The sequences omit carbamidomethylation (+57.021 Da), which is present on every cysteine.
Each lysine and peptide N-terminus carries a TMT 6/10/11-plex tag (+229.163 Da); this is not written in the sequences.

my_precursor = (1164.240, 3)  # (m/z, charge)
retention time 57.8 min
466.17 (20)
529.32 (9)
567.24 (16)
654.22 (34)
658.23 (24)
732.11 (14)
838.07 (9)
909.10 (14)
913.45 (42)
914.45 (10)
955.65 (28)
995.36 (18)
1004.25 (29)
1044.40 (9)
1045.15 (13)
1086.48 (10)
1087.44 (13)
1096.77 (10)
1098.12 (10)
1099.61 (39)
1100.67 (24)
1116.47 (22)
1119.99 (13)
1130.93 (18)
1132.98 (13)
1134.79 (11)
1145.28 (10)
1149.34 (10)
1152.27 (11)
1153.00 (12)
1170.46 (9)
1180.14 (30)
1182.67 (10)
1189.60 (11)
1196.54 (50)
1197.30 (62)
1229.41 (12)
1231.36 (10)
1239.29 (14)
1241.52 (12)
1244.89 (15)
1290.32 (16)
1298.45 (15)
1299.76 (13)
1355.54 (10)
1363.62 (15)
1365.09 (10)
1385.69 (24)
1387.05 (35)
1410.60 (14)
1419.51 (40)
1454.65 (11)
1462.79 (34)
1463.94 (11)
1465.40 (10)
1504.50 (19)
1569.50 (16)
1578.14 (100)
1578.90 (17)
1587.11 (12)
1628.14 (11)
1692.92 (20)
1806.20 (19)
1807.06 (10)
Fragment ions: 466.17 (y4), 567.24 (y5), 654.22 (y6), 913.45 (y8), 1099.61 (y10), 1170.46 (y11), 1298.45 (y12), 1385.69 (y13), 529.32 (b3), 955.65 (b7), 1086.48 (b8), 1363.62 (b10), 1692.92 (b13), 1004.25 (b16++), 1196.54 (b20++), 1419.51 (b24++), 1587.11 (b27++), 1152.27 (b19-H2O++), 1504.50 (b26-H2O++), 1578.14 (b27-H2O++), 1462.79 (b11 or b25++), 914.45 (y8 isotope), 1100.67 (y10 isotope)
Peptide matches:
1) VSLEPSIMYNVTELNSVSQAGECVSTFGSR (prob. 0.99)
Modifications: only the fixed ones | Molecular formula: C146[13C]4H241N38[15N]O52S2 | Calculated mass: 3489.6959 Da | Cleavages seen: 15 of 29 | From protein: Trafficking protein particle complex subunit 13 (TRAPPC13, A5PLN9) | Residues: 211-240 | Order not fixed by the main ion series: V1-L3, E4-I7, Y9-N10, V11-E13, L14-S16, G21-E22, C23-V24, G28-R30

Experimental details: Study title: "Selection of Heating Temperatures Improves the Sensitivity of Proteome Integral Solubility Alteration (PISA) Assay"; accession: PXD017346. Organism of origin: Homo sapiens. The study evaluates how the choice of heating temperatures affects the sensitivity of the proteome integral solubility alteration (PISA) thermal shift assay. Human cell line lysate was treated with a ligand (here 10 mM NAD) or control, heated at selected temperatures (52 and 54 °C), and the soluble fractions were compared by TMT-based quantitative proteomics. Cleaved with trypsin. Instrument and fragmentation method: Orbitrap Fusion, CID. Fragment m/z values are accurate only to about 0.5.